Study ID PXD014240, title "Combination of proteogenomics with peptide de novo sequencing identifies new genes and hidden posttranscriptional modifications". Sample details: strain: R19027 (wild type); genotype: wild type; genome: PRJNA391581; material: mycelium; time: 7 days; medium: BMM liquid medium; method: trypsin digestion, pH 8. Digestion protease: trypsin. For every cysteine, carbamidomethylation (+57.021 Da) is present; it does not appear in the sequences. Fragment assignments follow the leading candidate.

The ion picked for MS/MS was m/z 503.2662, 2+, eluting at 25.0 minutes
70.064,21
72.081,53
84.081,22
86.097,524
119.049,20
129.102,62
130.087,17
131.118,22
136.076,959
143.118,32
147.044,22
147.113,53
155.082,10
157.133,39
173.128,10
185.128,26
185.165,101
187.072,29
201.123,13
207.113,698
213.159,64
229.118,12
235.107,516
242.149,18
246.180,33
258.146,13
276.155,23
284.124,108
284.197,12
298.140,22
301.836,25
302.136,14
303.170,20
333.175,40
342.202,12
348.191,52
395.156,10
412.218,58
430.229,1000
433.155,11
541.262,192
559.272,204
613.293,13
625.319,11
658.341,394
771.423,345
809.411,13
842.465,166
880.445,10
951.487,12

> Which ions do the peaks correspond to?
147.113 is y1, 276.155 is y2, 333.175 is y3, 430.229 is y4, 559.272 is y5, 658.341 is y6, 771.423 is y7, 842.465 is y8, 235.107 is b2, 348.191 is b3, 129.102 is y1-H2O, 130.087 is y1-NH3, 258.146 is y2-H2O, 412.218 is y4-H2O, 541.262 is y5-H2O, 207.113 is a2, 155.082 is PG internal, 157.133 is AI-CO internal, 185.128 is AI internal, 185.165 is IV-CO internal, 187.072 is GE internal, 201.123 is VE-CO internal, 213.159 is IV internal, 229.118 is VE internal, 284.124 is EPG internal, 284.197 is AIV internal, 342.202 is IVE internal, 70.064 is imm. P, 72.081 is imm. V, 84.081 is imm. K-NH3, 86.097 is imm. L/I, 136.076 is imm. Y

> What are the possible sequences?
YAIVEPGEK
How sure: 99%

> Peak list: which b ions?
b2 and b3.

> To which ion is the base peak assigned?
The peak at m/z 430.229 belongs to y4, i.e. the last 4 residues (PGEK), charge 1+.

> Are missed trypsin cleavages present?
The peptide contains none.